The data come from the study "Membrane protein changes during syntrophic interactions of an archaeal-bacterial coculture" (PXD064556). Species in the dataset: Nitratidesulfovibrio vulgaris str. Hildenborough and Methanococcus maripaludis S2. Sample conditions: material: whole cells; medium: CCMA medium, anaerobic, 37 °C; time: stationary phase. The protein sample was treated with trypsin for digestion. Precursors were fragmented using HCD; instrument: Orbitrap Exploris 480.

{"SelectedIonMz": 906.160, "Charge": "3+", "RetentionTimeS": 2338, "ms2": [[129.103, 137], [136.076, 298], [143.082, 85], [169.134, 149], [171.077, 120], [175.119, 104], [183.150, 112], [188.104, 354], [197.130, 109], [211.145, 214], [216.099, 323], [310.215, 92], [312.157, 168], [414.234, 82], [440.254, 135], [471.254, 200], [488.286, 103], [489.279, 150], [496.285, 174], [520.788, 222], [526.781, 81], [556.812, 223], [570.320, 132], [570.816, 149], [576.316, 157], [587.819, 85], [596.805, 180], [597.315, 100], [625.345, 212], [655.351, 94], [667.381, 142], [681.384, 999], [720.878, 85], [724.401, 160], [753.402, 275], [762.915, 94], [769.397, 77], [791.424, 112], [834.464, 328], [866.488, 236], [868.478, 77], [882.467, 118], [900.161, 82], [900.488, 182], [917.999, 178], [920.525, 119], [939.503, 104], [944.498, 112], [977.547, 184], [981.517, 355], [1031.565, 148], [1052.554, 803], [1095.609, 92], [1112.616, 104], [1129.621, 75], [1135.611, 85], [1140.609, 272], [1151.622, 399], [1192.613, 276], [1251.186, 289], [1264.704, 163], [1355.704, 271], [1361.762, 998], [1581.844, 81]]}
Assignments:
681.384	y12++
1361.762	y12
1052.554	y9
1151.622	y10
981.517	y8
188.104	a2
834.464	y24+++
216.099	b2
136.076	imm. Y
1251.186	y24++
753.402	y6
1355.704	b14
866.488	y7
211.145	int PL
625.345	y5
471.254	y4-NH3
900.488	precursor-NH3+++
917.999	y17++
312.157	int PVD
1264.704	y11
576.316	y10++
169.134	int PV-CO
1031.565	y20++
440.254	int PVDK
882.467	b9
791.424	y14++
183.150	int PL-CO
197.130	int PV
939.503	b10
175.119	y1
488.286	y4
655.351	b6
762.915	y13++
1095.609	y21++
310.215	int PLV
1135.611	b12
587.819	b13-H2O++
900.161	precursor-H2O+++
1581.844	y14
526.781	y9++
868.478	b18++
Best candidate: NTPVDKGGIGPVGYPLVADIQHELAR
How sure: 0.99
Could also be: none close
Mods: none
Theoretical neutral mass: 2715.4344 Da
Bond coverage: 17 of 25
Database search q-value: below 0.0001
Species: Nitratidesulfovibrio vulgaris
Observed mass: 2715.458 Da
Stretches of unproven order: N1-T2, P3-D5, G7-I9, P11-V12, E23-A25